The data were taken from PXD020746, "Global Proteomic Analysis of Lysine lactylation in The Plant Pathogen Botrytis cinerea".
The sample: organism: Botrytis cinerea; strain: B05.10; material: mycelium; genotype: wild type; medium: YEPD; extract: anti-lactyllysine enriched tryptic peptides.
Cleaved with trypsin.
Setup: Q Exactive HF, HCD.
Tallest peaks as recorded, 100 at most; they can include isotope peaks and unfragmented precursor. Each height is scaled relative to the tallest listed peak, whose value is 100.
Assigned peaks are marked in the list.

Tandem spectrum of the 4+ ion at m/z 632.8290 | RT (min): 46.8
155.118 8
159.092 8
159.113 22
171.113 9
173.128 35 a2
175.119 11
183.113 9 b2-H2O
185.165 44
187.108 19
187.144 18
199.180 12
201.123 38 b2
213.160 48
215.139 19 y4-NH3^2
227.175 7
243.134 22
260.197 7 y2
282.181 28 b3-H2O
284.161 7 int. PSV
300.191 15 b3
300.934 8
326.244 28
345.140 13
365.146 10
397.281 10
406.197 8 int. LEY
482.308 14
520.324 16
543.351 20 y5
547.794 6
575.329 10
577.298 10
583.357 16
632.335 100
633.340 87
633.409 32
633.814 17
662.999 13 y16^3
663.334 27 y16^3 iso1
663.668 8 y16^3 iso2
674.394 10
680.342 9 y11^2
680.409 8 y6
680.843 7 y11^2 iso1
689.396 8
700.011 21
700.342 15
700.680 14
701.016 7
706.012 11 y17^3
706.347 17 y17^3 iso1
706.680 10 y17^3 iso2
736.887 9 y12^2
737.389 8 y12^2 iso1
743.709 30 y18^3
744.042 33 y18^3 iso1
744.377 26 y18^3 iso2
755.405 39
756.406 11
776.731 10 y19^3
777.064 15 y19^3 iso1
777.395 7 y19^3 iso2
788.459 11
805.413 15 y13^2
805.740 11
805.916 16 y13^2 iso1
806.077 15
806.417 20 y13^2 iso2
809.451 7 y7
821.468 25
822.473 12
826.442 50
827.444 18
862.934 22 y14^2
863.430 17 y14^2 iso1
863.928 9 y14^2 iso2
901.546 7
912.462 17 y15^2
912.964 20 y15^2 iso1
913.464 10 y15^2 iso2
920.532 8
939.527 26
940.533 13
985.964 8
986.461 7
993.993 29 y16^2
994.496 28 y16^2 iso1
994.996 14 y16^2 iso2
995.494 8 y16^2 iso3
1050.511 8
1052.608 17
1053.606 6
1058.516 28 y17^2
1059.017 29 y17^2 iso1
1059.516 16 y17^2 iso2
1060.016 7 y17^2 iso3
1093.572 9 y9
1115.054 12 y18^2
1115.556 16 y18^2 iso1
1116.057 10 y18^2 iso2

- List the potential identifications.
  LSVLEYVDHLHEHFEHPSVIK
Assignment confidence: secure

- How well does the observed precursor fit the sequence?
  +0.4 ppm, based on a calculated m/z of 632.8288.